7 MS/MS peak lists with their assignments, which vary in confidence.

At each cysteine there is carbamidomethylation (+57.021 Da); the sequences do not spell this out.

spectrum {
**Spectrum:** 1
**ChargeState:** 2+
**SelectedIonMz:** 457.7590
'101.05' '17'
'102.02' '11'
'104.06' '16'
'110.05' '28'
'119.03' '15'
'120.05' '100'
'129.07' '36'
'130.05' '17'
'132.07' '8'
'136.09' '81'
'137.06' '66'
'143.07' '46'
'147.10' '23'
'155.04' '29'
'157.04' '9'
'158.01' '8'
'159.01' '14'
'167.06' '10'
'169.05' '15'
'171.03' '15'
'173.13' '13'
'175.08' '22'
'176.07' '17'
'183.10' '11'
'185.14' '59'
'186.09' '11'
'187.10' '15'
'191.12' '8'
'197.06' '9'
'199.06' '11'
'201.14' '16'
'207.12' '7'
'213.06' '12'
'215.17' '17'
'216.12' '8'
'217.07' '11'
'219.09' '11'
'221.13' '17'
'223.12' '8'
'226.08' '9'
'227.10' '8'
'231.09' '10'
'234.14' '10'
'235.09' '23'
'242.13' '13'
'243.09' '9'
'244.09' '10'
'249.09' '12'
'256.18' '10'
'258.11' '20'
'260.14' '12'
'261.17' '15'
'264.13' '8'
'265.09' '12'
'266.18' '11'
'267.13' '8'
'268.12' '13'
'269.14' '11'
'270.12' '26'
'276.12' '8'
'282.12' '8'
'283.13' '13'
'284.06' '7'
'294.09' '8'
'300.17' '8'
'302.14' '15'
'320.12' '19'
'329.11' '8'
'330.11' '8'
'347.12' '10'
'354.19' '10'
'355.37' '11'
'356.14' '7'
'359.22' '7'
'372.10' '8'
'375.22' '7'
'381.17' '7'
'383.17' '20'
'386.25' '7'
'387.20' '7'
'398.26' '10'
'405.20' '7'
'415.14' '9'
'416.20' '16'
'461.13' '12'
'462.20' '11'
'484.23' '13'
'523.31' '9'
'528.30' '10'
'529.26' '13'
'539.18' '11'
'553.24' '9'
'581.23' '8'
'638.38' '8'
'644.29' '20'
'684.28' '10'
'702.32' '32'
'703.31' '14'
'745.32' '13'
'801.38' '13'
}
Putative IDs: not identified

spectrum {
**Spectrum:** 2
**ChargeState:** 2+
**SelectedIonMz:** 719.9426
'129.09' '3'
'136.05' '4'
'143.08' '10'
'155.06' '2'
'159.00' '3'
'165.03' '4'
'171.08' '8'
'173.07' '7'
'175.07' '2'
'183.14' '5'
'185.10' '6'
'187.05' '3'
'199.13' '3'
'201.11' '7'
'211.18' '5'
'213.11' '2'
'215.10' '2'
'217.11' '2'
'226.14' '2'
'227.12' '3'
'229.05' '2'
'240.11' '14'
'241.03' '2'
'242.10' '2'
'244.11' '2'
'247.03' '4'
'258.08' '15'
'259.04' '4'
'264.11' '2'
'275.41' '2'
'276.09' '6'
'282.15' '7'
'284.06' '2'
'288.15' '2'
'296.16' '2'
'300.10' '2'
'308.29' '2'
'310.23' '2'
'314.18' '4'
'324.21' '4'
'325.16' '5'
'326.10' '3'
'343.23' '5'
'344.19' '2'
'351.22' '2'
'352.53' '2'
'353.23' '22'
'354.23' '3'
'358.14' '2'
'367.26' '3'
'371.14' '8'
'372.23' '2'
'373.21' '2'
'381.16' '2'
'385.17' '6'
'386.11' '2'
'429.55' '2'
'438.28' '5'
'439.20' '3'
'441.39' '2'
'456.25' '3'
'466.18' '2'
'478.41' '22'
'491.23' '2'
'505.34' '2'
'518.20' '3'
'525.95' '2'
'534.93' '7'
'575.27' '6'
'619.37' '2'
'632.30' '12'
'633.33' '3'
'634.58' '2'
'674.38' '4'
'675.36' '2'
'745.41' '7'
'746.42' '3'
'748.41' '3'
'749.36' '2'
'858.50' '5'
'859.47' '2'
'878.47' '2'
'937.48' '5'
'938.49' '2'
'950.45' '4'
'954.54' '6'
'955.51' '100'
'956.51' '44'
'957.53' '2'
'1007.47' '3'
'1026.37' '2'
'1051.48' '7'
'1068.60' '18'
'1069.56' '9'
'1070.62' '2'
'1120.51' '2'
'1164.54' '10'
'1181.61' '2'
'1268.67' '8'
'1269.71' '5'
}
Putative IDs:
  AVSILPLLGHGVPR(+10) | 99%
Peak annotations:
y1: 185.10
y2: 282.15
y3: 381.16
y4: 438.28
y5: 575.27
y6: 632.30
y7: 745.41
y8: 858.50
y9: 955.51
y9(2+): 478.41
y10: 1068.60
y11: 1181.61
y12: 1268.67
b2: 171.08
b3: 258.08
b4: 371.14
y2-H2O: 264.11
y9-H2O: 937.48
b3-H2O: 240.11
b4-H2O: 353.23
b5-H2O: 466.18
a2: 143.08
a4: 343.23
a5: 456.25
b4-H2O 13C: 354.23
b4 13C: 372.23
y6 13C: 633.33
y7 13C: 746.42
y8 13C: 859.47
y9 13C: 956.51
y10 13C: 1069.56
y12 13C: 1269.71

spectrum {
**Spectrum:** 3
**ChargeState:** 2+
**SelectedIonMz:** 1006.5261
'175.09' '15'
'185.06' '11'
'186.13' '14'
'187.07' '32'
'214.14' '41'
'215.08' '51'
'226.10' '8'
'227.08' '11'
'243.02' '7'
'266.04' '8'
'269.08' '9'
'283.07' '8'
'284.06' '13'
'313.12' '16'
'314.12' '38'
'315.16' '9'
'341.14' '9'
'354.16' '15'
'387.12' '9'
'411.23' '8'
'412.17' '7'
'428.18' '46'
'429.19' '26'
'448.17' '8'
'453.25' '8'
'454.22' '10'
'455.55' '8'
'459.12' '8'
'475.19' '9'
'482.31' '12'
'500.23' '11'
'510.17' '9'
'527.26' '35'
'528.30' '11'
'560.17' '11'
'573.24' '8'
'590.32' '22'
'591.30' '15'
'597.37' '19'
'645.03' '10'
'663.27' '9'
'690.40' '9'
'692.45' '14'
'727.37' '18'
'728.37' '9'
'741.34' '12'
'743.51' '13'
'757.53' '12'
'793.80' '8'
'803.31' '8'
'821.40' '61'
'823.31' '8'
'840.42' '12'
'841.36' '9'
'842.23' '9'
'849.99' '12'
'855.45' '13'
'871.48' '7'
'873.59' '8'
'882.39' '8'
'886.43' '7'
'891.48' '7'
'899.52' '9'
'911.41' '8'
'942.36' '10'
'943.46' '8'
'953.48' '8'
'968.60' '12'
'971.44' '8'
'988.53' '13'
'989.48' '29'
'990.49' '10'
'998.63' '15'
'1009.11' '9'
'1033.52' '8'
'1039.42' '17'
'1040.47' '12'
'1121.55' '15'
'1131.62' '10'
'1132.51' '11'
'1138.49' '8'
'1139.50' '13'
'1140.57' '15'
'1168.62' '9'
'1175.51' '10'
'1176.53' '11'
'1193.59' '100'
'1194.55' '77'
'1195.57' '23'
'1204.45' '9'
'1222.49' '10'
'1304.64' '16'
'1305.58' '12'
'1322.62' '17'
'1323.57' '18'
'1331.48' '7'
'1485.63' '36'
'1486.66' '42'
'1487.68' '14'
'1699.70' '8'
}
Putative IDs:
  DVVNVYEPQLQHHVAQK(+8) | 99%
Peak annotations:
y2: 283.07
y3: 354.16
y4: 453.25
y5: 590.32
y6: 727.37
y7: 855.45
y8: 968.60
y10: 1193.59
y10(2+): 597.37
y11: 1322.62
y12: 1485.63
y12(2+): 743.51
y14(2+): 849.99
b2: 215.08
b3: 314.12
b4: 428.18
b5: 527.26
b6: 690.40
y5-NH3: 573.24
y11-H2O: 1304.64
b4-NH3: 411.23
b5-NH3: 510.17
b10-H2O: 1139.50
b10-NH3: 1140.57
a2: 187.07
y15(2+) or b8-NH3: 899.52
b5 13C: 528.30
y6 13C: 728.37
y10 13C: 1194.55
y11-H2O 13C: 1305.58

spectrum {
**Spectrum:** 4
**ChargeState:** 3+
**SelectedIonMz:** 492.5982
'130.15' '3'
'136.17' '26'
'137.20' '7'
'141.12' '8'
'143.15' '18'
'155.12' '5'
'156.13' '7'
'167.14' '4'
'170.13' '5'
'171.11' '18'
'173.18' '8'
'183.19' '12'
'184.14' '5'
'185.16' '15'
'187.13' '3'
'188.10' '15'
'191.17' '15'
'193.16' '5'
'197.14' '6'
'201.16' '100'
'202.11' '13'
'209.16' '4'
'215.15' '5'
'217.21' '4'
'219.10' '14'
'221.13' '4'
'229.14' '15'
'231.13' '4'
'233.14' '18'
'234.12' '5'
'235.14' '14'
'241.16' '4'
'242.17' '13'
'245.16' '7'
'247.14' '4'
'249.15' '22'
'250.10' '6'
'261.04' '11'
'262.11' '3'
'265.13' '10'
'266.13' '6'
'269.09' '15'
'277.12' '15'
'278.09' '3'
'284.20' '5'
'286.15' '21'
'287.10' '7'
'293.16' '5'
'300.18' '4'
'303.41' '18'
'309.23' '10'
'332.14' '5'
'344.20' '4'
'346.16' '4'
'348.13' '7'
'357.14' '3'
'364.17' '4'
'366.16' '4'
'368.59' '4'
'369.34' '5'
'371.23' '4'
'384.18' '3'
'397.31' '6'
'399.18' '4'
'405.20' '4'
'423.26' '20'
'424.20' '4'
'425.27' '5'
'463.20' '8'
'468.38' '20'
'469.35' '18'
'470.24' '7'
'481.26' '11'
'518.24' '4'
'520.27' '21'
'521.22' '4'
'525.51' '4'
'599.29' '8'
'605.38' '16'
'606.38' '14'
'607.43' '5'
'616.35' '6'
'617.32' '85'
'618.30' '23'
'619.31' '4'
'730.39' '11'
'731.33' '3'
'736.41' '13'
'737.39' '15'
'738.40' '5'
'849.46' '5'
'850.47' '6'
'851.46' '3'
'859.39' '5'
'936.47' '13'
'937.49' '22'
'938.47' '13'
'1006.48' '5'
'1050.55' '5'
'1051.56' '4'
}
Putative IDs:
  DLGLAFEIPPHMK(+8) | 99%
Peak annotations:
y1: 155.12
y3: 423.26
y4: 520.27
y6: 730.39
y8: 1006.48
b2: 229.14
b4: 399.18
y3-H2O: 405.20
a2: 201.16
y2-NH3 or b3-NH3: 269.09
y2 or b3: 286.15
b6(2+) or y5(2+): 309.23
y5-H2O or b6-H2O: 599.29
y5 or b6: 617.32
y3 13C: 424.20
y4 13C: 521.22
y6 13C: 731.33

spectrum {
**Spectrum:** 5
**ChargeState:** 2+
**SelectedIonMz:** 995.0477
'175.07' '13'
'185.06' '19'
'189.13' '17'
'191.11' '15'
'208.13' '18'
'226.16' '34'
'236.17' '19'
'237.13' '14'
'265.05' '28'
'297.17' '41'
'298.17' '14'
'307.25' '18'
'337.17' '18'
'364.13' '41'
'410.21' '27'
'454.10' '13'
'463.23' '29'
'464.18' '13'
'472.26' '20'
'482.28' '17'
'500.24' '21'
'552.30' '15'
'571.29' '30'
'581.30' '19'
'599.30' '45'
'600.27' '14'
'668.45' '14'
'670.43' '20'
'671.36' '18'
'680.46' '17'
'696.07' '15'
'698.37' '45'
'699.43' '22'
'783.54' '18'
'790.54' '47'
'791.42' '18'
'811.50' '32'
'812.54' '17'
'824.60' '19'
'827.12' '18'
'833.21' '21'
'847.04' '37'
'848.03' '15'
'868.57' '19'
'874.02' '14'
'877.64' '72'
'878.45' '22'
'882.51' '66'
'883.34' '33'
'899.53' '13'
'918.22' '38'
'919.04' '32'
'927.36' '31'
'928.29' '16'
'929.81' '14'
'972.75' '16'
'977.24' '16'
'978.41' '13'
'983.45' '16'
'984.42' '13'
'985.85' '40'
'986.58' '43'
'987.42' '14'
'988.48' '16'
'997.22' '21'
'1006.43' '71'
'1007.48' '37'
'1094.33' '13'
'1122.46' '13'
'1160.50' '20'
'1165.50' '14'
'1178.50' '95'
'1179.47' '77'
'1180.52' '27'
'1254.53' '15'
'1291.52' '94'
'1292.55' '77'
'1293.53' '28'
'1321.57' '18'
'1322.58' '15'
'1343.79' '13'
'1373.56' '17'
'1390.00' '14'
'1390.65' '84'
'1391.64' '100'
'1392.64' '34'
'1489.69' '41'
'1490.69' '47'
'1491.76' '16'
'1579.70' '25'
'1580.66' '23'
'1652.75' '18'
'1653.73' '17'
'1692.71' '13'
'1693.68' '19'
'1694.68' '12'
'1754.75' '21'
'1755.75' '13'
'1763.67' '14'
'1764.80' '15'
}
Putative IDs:
  K(+8)VTYVVIGDGR(+10)DEEIAAK(+8) | 99%
Peak annotations:
y2: 226.16
y3: 297.17
y4: 410.21
y6: 668.45
y9: 1006.43
y11: 1178.50
y12: 1291.52
y13: 1390.65
y13(2+): 696.07
y14: 1489.69
y15: 1652.75
y15(2+): 827.12
y16(2+): 877.64
y17(2+): 927.36
b2: 236.17
b3: 337.17
b4: 500.24
b5: 599.30
b6: 698.37
b7: 811.50
b8: 868.57
b9: 983.45
b12: 1321.57
b14: 1579.70
b14(2+): 790.54
b15: 1692.71
b15(2+): 847.04
b16(2+): 882.51
y9-H2O: 988.48
y11-H2O: 1160.50
b4-H2O: 482.28
b5-H2O: 581.30
b6-H2O: 680.46
a4: 472.26
a5: 571.29
a6: 670.43
a7: 783.54
a2 or y2-H2O: 208.13
b17(2+) or y17-H2O(2+): 918.22
precursor-H2O(2+): 985.85
b5 13C: 600.27
b6 13C: 699.43
b7 13C: 812.54
b9 13C: 984.42
y9 13C: 1007.48
y11 13C: 1179.47
y12 13C: 1292.55
b12 13C: 1322.58
y14 13C: 1490.69
b14 13C: 1580.66
y15 13C: 1653.73

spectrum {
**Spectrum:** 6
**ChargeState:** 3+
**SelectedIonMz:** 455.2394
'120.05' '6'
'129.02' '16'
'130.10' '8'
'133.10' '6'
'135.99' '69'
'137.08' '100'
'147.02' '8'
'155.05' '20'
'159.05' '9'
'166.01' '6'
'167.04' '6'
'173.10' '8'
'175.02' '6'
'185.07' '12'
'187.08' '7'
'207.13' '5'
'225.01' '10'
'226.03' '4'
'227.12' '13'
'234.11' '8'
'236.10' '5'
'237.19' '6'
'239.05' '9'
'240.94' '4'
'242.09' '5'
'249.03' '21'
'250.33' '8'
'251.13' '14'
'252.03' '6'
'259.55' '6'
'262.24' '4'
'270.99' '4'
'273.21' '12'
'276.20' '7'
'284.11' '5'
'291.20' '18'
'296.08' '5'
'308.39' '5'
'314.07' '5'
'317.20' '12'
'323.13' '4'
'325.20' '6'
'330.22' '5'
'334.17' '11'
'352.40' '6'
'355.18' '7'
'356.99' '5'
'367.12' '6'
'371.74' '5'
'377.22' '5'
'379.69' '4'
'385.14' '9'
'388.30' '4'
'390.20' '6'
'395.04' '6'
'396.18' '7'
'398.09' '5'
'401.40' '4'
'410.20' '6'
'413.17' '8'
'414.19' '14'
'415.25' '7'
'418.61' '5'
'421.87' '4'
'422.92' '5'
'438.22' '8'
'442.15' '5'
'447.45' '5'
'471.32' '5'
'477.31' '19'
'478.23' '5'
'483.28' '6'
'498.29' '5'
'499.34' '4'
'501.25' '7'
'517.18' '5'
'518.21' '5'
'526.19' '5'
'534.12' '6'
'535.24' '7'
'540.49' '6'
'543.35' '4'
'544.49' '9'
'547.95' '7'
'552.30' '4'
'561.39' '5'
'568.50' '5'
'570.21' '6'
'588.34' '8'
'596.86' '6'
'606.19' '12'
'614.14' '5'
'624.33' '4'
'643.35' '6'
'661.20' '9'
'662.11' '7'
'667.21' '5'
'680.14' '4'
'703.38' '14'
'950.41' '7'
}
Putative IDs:
  YLHSCPESVK(+8)K(+8) | 99%
Peak annotations:
y1: 155.05
y2: 291.20
y3: 390.20
y4: 477.31
y4(2+): 239.05
y5: 606.19
y6: 703.38
y8: 950.41
y9(2+): 544.49
b3: 414.19
b4: 501.25
b4(2+): 251.13
b5: 661.20
y1-H2O: 137.08
y2-H2O: 273.21
y5-H2O: 588.34
b3-H2O: 396.18
a2: 249.03
immonium Y: 135.99
y4 13C: 478.23

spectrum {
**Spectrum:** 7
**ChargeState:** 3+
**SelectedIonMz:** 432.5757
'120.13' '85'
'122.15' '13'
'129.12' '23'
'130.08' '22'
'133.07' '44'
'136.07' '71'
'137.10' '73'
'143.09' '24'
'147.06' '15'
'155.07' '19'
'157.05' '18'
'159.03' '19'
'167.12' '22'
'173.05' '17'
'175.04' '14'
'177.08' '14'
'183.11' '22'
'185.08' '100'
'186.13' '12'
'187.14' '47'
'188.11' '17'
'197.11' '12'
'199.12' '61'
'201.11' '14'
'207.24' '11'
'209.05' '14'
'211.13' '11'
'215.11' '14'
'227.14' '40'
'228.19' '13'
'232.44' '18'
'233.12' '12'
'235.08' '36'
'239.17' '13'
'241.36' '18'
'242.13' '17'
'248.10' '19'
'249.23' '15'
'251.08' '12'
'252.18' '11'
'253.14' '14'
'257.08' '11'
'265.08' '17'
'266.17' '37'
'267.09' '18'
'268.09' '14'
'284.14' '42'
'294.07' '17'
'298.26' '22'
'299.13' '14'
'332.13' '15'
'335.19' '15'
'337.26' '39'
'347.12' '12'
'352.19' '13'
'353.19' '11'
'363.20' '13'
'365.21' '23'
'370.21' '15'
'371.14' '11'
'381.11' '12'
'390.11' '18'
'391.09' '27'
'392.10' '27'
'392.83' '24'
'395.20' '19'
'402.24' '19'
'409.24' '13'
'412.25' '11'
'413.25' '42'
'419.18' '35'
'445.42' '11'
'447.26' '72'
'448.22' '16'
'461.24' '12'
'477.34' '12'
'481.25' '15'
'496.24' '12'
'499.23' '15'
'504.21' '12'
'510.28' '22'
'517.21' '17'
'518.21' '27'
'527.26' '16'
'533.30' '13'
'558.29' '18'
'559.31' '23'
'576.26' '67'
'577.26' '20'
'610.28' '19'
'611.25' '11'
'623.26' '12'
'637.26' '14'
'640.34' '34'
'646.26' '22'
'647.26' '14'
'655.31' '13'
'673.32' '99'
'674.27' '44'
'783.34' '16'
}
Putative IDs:
  FK(+8)EPLPEYVR(+10) | 99%
Peak annotations:
y1: 185.08
y3: 447.26
y4: 576.26
y5: 673.32
y5(2+): 337.26
b3: 413.25
b3(2+): 207.24
b4: 510.28
b5: 623.26
y1-H2O: 167.12
y4-H2O: 558.29
b3-H2O: 395.20
y2-H2O or b2-H2O: 266.17
y2 or b2: 284.14
immonium F: 120.13
immonium Y: 136.07
y3 13C: 448.22
y4 13C: 577.26
y5 13C: 674.27

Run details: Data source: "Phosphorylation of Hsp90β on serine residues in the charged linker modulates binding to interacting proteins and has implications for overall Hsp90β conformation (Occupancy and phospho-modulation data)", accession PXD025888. Sample species: Homo sapiens. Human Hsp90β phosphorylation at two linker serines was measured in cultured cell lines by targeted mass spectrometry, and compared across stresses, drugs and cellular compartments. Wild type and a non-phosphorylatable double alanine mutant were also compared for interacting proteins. The peptides were measured on Orbitrap Fusion. Fragments were measured at unit resolution, so match them within 0.5 m/z.